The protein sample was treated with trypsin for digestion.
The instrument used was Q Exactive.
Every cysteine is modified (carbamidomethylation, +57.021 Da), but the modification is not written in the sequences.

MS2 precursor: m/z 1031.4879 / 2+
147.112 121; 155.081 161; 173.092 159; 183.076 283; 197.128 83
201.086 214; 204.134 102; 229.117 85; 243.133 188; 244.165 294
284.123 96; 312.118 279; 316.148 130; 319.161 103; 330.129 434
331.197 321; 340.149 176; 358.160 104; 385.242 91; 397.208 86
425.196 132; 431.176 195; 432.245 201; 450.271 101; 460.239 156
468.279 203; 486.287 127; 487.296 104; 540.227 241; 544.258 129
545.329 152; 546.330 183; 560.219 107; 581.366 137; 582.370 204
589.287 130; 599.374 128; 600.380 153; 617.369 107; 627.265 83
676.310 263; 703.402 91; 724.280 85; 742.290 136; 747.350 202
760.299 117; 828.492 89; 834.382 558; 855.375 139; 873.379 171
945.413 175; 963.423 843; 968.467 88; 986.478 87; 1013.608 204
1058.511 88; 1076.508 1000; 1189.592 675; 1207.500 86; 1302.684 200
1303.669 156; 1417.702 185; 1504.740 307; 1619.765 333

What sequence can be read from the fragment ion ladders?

Neutral precursor mass: 2060.961 Da, from m/z 1031.4879 at charge 2+.

y series, read from the C-terminus, starting from water plus a proton (19.018):
y1 147.112: +128.094 = K
y2 244.165: +97.053 = P
y3 331.197: +87.032 = S
y4 460.239: +129.042 = E
y5 589.287: +129.048 = E
y6 676.310: +87.023 = S
y7 747.350: +71.040 = A
y8 834.382: +87.032 = S
y9 963.423: +129.041 = E
y10 1076.508: +113.085 = L/I
y11 1189.592: +113.084 = L/I
y12 1302.684: +113.092 = L/I
y13 1417.702: +115.018 = D
y14 1504.740: +87.038 = S
y15 1619.765: +115.025 = D
MH+ minus the last y ion: 442.20 = a gap that this step does not resolve

b ladder, starting at 1.007 for a proton, read from the N-terminus:
b2 201.086: +200.079 = a gap that could be A + E
b3 330.129: +129.043 = E
b(n) 760.299: +430.170 = a gap that this step does not resolve
b(n) 873.379: +113.080 = L/I

Given the precursor mass, the b ion at 330.129 and the y ion at 1619.765 break bonds that are 113.08 apart: L/I

So far the sequence reads <gap 200.079>ELDSDLLLESASEESPK, with masses in place of the unread parts. Any L could be I.

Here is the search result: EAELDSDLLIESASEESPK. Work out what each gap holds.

200.079: EA, 200.080 by calculation
Calculated mass 2060.964 Da; observed 2060.961 Da.

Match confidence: 99%
Ions assigned: 147.112 -> y1, 173.092 -> a2, 183.076 -> b2-H2O, 201.086 -> b2, 229.117 -> int LD, 243.133 -> int EL, 244.165 -> y2, 312.118 -> b3-H2O, 316.148 -> int LDS, 330.129 -> b3, 331.197 -> y3, 340.149 -> int ELD-H2O, 358.160 -> int ELD, 431.176 -> int LDSD, 460.239 -> y4, 540.227 -> b5-H2O, 589.287 -> y5, 627.265 -> b6-H2O, 676.310 -> y6, 742.290 -> b7-H2O, 747.350 -> y7, 760.299 -> b7, 834.382 -> y8, 855.375 -> b8-H2O, 873.379 -> b8, 945.413 -> y9-H2O, 963.423 -> y9, 1076.508 -> y10, 1189.592 -> y11, 1302.684 -> y12, 1417.702 -> y13, 1504.740 -> y14, 1619.765 -> y15